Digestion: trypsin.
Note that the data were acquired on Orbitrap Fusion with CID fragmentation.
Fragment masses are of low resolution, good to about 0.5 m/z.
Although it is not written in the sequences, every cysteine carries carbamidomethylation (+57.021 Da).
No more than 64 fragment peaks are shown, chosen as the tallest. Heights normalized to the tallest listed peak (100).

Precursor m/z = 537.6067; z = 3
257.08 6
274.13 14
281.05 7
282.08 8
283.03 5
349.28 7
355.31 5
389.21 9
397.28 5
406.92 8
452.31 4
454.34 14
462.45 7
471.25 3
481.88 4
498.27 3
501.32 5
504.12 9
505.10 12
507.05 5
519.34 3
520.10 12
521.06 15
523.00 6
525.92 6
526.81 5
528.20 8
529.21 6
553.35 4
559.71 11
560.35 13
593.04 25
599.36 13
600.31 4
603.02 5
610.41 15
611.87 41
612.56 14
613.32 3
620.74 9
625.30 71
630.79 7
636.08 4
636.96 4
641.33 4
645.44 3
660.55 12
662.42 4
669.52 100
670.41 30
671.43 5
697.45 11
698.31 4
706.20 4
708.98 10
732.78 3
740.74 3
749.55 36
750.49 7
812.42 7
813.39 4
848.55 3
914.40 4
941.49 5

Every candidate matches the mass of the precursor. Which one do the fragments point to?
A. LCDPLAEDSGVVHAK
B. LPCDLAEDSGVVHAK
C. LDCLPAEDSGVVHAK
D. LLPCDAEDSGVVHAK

LCDPLAEDSGVVHAK, listed as A.

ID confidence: almost certain
Peak labels:
| m/z | ion |
|---|---|
| 274.13 | b2+ |
| 349.28 | y7++ |
| 355.31 | y3+ |
| 389.21 | b3+ |
| 406.92 | y8++ |
| 454.34 | y4+ |
| 471.25 | y9++ |
| 501.32 | b9++ |
| 521.06 | b10-H2O++ |
| 553.35 | y5+ |
| 599.36 | b5+ |
| 600.31 | b5+ 13C |
| 610.41 | y6+ |
| 611.87 | y12++ |
| 660.55 | y13-H2O++ |
| 669.52 | y13++ |
| 697.45 | y7+ |
| 698.31 | y7+ 13C |
| 749.55 | y14++ |
| 812.42 | y8+ |
| 813.39 | y8+ 13C |
| 914.40 | b8+ |
| 941.49 | y9+ |